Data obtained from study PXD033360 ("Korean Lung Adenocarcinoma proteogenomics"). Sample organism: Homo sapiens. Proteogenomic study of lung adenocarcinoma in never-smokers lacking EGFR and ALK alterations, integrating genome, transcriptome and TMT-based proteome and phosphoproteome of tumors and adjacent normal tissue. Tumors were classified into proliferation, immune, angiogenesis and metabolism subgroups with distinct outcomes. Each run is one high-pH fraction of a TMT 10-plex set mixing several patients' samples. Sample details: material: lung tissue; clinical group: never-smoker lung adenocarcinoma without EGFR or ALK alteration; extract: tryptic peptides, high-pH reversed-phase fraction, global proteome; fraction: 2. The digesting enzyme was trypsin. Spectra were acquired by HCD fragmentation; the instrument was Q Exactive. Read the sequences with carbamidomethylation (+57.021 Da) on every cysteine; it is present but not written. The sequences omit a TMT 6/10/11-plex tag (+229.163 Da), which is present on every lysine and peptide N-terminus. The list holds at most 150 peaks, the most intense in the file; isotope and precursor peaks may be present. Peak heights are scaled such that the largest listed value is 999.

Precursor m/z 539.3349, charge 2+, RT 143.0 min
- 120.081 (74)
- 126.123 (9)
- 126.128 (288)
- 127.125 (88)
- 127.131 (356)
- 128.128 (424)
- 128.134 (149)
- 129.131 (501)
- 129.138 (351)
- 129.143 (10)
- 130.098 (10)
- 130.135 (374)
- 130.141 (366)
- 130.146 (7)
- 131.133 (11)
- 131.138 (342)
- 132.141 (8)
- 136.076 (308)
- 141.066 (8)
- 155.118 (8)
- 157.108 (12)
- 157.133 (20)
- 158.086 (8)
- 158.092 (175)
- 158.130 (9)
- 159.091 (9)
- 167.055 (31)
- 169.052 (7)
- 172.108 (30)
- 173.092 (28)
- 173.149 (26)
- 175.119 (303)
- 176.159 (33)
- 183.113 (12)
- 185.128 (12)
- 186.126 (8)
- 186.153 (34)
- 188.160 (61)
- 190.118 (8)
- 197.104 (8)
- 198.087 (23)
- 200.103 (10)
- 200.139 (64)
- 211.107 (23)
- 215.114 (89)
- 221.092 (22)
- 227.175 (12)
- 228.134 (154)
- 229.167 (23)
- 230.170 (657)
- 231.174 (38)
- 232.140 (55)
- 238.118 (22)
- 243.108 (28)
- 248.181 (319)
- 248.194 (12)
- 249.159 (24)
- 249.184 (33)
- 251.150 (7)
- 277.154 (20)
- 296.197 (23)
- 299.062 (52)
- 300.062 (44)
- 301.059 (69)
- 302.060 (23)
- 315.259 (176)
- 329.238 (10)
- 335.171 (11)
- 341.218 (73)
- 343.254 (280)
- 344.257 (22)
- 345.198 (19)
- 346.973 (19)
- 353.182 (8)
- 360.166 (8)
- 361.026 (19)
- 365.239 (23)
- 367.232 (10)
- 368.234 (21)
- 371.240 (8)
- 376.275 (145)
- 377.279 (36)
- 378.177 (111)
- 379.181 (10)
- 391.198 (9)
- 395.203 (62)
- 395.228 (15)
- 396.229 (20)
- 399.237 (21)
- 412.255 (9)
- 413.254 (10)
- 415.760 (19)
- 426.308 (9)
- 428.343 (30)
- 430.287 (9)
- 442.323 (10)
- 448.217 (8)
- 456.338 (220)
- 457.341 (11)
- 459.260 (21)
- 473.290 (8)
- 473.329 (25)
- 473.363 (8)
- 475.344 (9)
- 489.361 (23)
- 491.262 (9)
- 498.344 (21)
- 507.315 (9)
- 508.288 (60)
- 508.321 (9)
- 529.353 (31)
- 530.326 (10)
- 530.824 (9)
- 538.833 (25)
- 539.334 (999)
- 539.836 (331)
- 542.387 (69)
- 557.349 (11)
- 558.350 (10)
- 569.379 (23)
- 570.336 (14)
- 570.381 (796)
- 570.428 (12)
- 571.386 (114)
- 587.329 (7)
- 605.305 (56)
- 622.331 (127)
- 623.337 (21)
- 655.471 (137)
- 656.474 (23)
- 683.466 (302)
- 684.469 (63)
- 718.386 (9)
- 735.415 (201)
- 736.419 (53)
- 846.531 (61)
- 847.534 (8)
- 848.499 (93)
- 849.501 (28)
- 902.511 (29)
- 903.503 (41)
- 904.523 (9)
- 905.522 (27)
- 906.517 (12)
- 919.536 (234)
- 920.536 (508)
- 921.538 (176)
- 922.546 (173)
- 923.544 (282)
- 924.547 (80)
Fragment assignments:
- y(1)+, 175.119
- y(2)+, 232.140
- y(3)+, 395.203
- y(4)+, 508.288
- y(5)+, 622.331
- y(6)+, 735.415
- b(1)+, 343.254
- b(2)+, 456.338
- b(3)+, 570.381
- b(4)+, 683.466
- b(5)+, 846.531
- y(1)-H2O+, 157.108
- y(1)-NH3+, 158.092
- y(2)-NH3+, 215.114
- y(3)-NH3+, 378.177
- y(4)-NH3+, 491.262
- y(5)-NH3+, 605.305
- y(6)-NH3+, 718.386
- a(1)+, 315.259
- a(2)+, 428.343
- a(3)+, 542.387
- a(4)+, 655.471
- precursor-H2O++, 530.326
- precursor++, 539.334
- internal LN-CO, 200.139
- internal YG, 221.092
- internal LN, 228.134
- internal IY-CO, 249.159
- internal IY, 277.154
- internal LNI, 341.218
- internal NIY, 391.198
- internal NIYG, 448.217
- imm. Y, 136.076
- whole tag, 230.170
- tag reporter, 126.123
- tag reporter, 126.128
- tag reporter, 127.125
- tag reporter, 127.131
- tag reporter, 128.128
- tag reporter, 128.134
- tag reporter, 129.131
- tag reporter, 129.138
- tag reporter, 129.143
- tag reporter, 130.135
- tag reporter, 130.141
- tag reporter, 130.146
- tag reporter, 131.133
- tag reporter, 131.138
- tag reporter isotope, 132.141
- whole tag isotope, 231.174
- b(1)+ isotope, 344.257
- y(3)-NH3+ isotope, 379.181
- b(2)+ isotope, 457.341
- precursor-H2O++ isotope, 530.824
- precursor++ isotope, 539.836
- b(3)+ isotope, 571.386
- y(5)+ isotope, 623.337
- a(4)+ isotope, 656.474
- b(4)+ isotope, 684.469
- y(6)+ isotope, 736.419
- b(5)+ isotope, 847.534
Likeliest peptide: LLNIYGR (almost certain)
PTMs: only the fixed ones
Formula: C47[13C]4H85N12[15N]O12
Theoretical neutral mass: 1076.6545 Da
Bond coverage: 6 of 6
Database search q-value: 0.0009
Protein: Unconventional myosin-Id (MYO1D, O94832)
Protein positions: 54-60
Protein's organism: Homo sapiens
Neutral mass: 1076.655 Da